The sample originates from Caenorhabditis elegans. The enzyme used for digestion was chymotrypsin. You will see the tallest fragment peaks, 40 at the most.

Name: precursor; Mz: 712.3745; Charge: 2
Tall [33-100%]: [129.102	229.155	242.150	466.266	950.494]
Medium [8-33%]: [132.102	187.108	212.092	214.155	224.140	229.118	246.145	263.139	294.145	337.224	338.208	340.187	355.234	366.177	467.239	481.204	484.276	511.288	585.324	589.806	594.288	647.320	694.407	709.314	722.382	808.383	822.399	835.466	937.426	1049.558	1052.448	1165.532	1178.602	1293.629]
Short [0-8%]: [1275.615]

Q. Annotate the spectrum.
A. 132.102 y1 +L; 246.145 y2 +N; 585.324 b5; 722.382 b6 +H; 835.466 b7 +L; 950.494 b8 +D; 1049.558 b9 +V; 1178.602 b10 +E; 589.806 b10²⁺; 229.118 y2-NH3; 822.399 y7-NH3; 937.426 y8-NH3; 1165.532 y10-NH3; 340.187 b3-NH3; 467.239 b8-NH3²⁺; 1275.615 b11-NH3; 366.177 internal IDH; 481.204 internal DIDH

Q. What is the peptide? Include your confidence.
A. KIDIDHLDVENL (confidence 99%)

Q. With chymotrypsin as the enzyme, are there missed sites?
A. Number missed: 1, directly after L7.

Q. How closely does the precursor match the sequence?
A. The calculated value is m/z 712.3750, and the resulting error is -0.7 ppm.

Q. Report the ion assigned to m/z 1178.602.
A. m/z: 1178.602 | Ion: b10 | Description: the first 10 residues (KIDIDHLDVE), charge 1+

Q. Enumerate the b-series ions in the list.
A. b5, b6, b7, b8, b9 and b10.